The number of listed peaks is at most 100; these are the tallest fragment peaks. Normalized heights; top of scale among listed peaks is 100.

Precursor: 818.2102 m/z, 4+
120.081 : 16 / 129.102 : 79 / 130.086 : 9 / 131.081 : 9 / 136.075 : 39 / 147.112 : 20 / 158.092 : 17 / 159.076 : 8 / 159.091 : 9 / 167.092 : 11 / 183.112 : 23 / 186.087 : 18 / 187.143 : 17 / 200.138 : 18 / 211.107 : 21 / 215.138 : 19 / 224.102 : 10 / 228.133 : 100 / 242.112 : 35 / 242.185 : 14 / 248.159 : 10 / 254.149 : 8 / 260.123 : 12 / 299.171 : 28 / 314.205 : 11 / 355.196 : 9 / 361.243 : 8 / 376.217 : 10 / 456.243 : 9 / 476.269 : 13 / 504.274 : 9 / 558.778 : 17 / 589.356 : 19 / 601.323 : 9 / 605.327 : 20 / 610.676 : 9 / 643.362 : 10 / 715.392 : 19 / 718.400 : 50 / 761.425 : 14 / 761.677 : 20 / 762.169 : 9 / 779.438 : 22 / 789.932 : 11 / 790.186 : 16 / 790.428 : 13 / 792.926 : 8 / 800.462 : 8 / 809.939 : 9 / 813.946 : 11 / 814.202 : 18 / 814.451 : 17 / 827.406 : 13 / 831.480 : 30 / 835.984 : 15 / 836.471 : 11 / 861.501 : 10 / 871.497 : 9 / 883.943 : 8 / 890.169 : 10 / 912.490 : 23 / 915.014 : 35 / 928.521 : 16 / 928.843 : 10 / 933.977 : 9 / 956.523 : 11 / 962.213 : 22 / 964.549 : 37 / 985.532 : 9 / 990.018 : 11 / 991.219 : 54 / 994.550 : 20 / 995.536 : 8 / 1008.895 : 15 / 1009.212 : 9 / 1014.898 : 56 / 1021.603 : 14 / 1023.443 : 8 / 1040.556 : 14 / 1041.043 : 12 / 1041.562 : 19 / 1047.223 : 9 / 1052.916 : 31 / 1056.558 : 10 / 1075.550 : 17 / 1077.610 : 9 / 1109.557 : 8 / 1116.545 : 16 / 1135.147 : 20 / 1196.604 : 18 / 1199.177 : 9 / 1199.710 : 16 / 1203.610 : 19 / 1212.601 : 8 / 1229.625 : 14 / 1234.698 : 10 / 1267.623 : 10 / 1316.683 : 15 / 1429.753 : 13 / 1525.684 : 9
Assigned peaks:
y8: 912.49
y9 +Y: 1075.55
y10 +Q: 1203.61
y11 +I: 1316.68
y12 +L: 1429.75
y12^2: 715.39
y13^2 +K: 779.44
y14^2 +L: 835.98
y15^2 +A: 871.50
y16^2 +S: 915.01
y17^2 +V: 964.55
y17^3: 643.36
y20^2 +DLI: 1135.15
y21^2 +K: 1199.18
y22^2 +A: 1234.70
y24^3 +SL: 890.17
y25^3 +D: 928.52
y26^3 +T: 962.21
y27^3 +S: 991.22
y28^3 +A: 1014.90
y28^4: 761.43
y29^3 +N: 1052.92
y29^4: 789.93
b2 +IN: 228.13
b3 +A: 299.17
b11: 1116.55
b11^2: 558.78
b12 +L: 1229.63
b2-17: 211.11
b12-17: 1212.60
a2: 200.14
precursor-17^4: 813.95
int. NA-28: 158.09
int. NA: 186.09
int. LT-28: 187.14
int. LT: 215.14
int. LK: 242.19
immonium Y: 136.08
y28^4+i: 761.68
y29^4+i: 790.19
precursor-17^4+i: 814.20
precursor-17^4+2i: 814.45
Candidate: INASTDSLAKDLIVSALKLIQYHLTQQTKG
Estimated probability: 0.99
Formula: C145H245N39O46 | Calculated mass: 3268.8031 Da | Error: +2.6 ppm | Share of listed intensity explained: 53% | Precursor neutral mass: 3268.812 Da
Likely co-fragmented peptide: GTTITLVLKEEASDYLELDTIK, charge 3, m/z 818.11; its peaks: y1 147.11, b2 159.08, b3 260.12, y3 361.24, y4 476.27, y5 589.36, y6 718.40, y7 831.48, y10 1196.60

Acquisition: Sample from Homo sapiens. Recorded for this sample: material: ejaculated spermatozoa. Fragmented using HCD.